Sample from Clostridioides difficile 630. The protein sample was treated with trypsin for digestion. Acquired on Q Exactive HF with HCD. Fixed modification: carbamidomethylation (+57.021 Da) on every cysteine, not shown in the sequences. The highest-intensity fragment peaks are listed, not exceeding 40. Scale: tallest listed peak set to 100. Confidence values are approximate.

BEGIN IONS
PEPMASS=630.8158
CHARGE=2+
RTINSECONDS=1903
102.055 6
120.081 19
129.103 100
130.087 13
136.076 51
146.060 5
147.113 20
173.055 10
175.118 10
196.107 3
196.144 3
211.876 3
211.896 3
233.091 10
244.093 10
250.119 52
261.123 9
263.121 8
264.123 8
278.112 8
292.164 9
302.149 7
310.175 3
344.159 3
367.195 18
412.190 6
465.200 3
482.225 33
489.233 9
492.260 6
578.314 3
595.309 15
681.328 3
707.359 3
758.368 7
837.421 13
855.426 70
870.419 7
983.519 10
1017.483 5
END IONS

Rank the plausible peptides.
NYKPYIN(deam)GYK
Certainty: firm, 99%

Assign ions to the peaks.
y1-H2O	129.103
y1-NH3	130.087
immonium Y	136.076
y1	147.113
internal N(deam)G	173.055
a2	250.119
internal PY	261.123
b2	278.112
y2-H2O	292.164
y2	310.175
y3	367.195
y4-NH3	465.200
y4	482.225
internal PYIN(deam)	489.233
y8²⁺	492.260
y5	595.309
y6	758.368
y7	855.426
y8	983.519

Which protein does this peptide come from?
Hydrolase, NUDIX family (CD630_19840, Q187U3), residues 11 to 20.

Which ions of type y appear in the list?
y1, y2, y3, y4, y5, y6, y7 and y8.

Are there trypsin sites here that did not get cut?
No missed sites.